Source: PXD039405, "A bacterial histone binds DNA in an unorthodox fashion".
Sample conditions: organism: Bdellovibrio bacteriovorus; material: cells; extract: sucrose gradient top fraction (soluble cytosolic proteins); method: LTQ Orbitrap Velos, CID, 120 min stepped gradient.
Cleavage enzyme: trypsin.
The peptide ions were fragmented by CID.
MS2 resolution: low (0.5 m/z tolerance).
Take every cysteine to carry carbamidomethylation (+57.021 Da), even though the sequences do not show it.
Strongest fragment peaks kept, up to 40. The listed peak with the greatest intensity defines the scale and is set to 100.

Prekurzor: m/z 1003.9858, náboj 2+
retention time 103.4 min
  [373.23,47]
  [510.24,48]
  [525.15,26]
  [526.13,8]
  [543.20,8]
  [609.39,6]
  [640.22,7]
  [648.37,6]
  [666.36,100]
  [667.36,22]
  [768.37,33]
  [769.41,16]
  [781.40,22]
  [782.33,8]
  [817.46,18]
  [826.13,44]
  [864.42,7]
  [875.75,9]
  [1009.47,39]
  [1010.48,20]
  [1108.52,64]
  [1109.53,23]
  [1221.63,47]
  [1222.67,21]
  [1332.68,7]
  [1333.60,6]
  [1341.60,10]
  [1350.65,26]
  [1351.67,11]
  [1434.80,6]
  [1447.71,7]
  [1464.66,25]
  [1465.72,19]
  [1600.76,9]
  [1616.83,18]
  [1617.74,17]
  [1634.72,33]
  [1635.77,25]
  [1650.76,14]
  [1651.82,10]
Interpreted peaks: 373.23 y3 +PTR | 510.24 y4 +H | 609.39 y5 +V | 666.36 y6 +G | 781.40 y7 +D | 1009.47 y9 +NN | 1108.52 y10 +V | 1221.63 y11 +L | 1350.65 y12 +E | 1464.66 y13 +N | 1650.76 y14 +W | 826.13 y14²⁺ | 875.75 y15²⁺ +V | 543.20 b5 | 1341.60 b12 | 1634.72 b15 +GVH | 648.37 y6-H2O | 1332.68 y12-H2O | 1447.71 y13-NH3 | 525.15 b5-H2O | 640.22 b6-NH3 | 768.37 b7-H2O | 1616.83 b15-H2O | 526.13 b5-H2O isotope | 667.36 y6 isotope | 769.41 b7-H2O isotope | 782.33 y7 isotope | 1010.48 y9 isotope | 1109.53 y10 isotope | 1222.67 y11 isotope | 1351.67 y12 isotope | 1465.72 y13 isotope | 1635.77 b15 isotope | 1651.82 y14 isotope
Leading candidate: EAGVWNELVNNDGVHPTR
Confidence in the match: firm
Chemical formula: C86H131N27O29
Monoisotopic mass: 2005.9606 Da
Mass error: -1.8 ppm
Share of listed intensity explained: 93%
Bond coverage: 12 of 17
Observed mass: 2005.957 Da
Order taken from the database: E1-G3, P16-R18